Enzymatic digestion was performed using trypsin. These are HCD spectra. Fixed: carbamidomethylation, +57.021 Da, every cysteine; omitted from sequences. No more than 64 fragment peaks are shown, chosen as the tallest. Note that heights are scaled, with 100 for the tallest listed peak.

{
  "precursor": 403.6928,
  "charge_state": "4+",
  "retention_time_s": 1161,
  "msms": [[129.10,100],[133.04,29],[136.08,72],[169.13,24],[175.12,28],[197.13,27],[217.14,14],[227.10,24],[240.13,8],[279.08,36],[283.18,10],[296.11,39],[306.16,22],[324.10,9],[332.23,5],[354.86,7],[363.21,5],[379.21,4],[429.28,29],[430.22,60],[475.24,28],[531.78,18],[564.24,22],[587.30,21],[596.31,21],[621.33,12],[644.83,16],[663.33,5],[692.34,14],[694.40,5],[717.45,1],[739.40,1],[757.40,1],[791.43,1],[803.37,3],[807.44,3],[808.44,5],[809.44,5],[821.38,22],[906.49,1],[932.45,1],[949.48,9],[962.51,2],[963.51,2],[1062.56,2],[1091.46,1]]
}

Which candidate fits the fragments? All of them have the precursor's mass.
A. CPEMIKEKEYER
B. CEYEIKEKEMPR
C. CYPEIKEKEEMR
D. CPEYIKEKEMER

The answer is C. Matched ions (b and y): 1 for A, 1 for B, 14 for C and 9 for D.

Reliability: almost certain
Interpreted peaks:
133.04 a1
136.08 imm(Y)
175.12 y1
227.10 internal-PE
296.11 a2
306.16 y2
324.10 b2
354.86 y8³⁺
430.22 y10³⁺
475.24 y7²⁺
531.78 y8²⁺
564.24 y4
587.30 y9-H2O²⁺
596.31 y9²⁺
644.83 y10²⁺
692.34 y5
803.37 y6-H2O
821.38 y6
932.45 y7-NH3
949.48 y7
1062.56 y8